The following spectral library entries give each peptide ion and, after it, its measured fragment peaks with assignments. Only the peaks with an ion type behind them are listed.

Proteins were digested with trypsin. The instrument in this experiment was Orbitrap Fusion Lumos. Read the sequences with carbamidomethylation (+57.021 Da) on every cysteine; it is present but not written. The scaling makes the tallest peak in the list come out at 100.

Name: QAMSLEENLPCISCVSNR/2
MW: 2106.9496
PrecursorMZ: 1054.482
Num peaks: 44
104.053 3 immonium M
172.107 4 a2
173.128 2 internal SL-CO
175.119 4 y1
182.092 4 b2-H2O
191.084 1 internal MS-CO
200.102 7 b2
201.068 3 internal MS-H2O
201.122 3 internal SL
219.078 2 internal MS
243.133 2 internal LE
258.088 5 internal PC
289.160 2 y2
313.132 2 b3-H2O
314.115 5 b3-NH3
330.165 2 internal SLE
331.143 7 b3
371.174 5 internal LPC
376.193 8 y3
400.163 3 b4-H2O
401.148 6 b4-NH3
418.176 2 b4
475.262 3 y4
513.245 2 b5-H2O
514.235 2 b5-NH3
635.293 5 y5
642.285 2 b6-H2O
643.279 2 b6-NH3
660.295 2 b6
722.322 16 y6
771.331 3 b7-H2O
835.406 4 y7
885.372 3 b8-H2O
886.354 2 b8-NH3
995.433 5 y8
999.442 5 b9-NH3
1075.462 11 y9-NH3
1092.489 100 y9
1205.573 12 y10
1319.615 15 y11
1431.639 3 y12-NH3
1448.657 14 y12
1577.701 12 y13
1777.810 4 y15
Confidence: 0.99

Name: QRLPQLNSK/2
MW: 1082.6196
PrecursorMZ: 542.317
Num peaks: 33
129.102 28 y1-H2O
130.086 20 y1-NH3
147.113 29 y1
216.134 16 y2-H2O
226.118 8 internal PQ
234.144 53 y2
268.140 15 b2-NH3
285.167 20 b2
331.161 16 y3-NH3
348.187 33 y3
370.256 7 a3
381.225 5 b3-NH3
398.250 21 b3
444.246 5 y4-NH3
453.242 5 internal PQLN
460.753 6 b8-NH3++
461.272 14 y4
533.311 46 parent-H2O++
533.805 100 parent-NH3++
595.367 14 a5
606.337 14 b5-NH3
623.361 85 b5
669.356 5 y6-NH3
686.386 28 y6
708.450 44 a6
719.419 11 b6-NH3
736.446 61 b6
799.465 13 y7
822.493 11 a7
833.462 16 b7-NH3
850.488 61 b7
909.525 13 a8
937.517 33 b8
Confidence: 0.99